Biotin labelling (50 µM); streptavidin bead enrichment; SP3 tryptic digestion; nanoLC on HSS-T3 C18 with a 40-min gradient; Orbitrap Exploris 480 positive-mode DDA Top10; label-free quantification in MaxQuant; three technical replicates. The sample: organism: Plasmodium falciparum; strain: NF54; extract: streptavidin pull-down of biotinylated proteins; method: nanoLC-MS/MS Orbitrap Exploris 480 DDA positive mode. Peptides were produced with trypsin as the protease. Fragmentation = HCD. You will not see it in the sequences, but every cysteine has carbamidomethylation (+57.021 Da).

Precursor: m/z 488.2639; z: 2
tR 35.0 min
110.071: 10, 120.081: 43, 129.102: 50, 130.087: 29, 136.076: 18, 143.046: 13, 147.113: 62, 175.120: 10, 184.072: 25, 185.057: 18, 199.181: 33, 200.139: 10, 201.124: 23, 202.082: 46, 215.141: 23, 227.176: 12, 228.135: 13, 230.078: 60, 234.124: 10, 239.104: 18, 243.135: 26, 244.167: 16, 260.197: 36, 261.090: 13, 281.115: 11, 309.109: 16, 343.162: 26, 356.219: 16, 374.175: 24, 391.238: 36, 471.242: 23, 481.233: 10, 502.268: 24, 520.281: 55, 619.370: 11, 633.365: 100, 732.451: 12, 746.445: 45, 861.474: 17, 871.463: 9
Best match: NDLLEMLK (0.99)
PTMs: none; Chemical formula: C42H74N10O14S; Mass error: +2.6 ppm; Intensity explained: 70%; Bonds covered: 7 of 7; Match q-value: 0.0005; Precursor neutral mass: 974.513 Da; Residues the ladder does not order: none
Peak identities: y1 147.113; y2 260.197; y3 391.238; y4 520.281; y5 633.365; y6 746.445; y7 861.474; b2 230.078; b3 343.162; y1-H2O 129.102; y1-NH3 130.087; y4-H2O 502.268; a2 202.082; int(LL-CO) 199.181; int(LE-CO) 215.141; int(LL) 227.176; int(LE) 243.135; int(EM) 261.090; int(LLE) 356.219; int(LEM) 374.175